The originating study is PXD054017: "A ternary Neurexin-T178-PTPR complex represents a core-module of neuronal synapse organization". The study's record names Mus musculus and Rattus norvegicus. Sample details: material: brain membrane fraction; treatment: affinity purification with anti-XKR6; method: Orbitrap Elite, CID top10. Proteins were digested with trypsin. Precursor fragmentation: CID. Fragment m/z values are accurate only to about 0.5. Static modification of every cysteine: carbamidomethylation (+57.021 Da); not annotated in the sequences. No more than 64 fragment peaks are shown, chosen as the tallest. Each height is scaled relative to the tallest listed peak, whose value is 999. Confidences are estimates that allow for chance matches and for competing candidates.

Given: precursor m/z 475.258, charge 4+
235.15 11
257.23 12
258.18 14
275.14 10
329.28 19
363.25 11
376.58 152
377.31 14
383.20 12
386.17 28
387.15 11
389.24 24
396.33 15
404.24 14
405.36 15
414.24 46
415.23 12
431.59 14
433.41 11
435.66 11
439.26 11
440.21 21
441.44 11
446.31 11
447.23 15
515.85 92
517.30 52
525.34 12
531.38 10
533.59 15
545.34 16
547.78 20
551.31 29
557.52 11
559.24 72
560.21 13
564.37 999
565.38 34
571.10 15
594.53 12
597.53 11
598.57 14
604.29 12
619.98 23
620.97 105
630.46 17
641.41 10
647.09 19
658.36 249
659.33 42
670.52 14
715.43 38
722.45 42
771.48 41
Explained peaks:
y10³⁺ or y3	376.58
y9²⁺	515.85
b5	559.24
b5 M+1	560.21
y10²⁺	564.37
y11²⁺	620.97
b6	658.36
b6 M+1	659.33
b7	771.48
Suggested sequence: APQVYVLPPPAEEMTKK (99%)
Modified residues: none
Explained intensity: 69%
Cleavages seen: 4 of 16
Precursor neutral mass: 1897.003 Da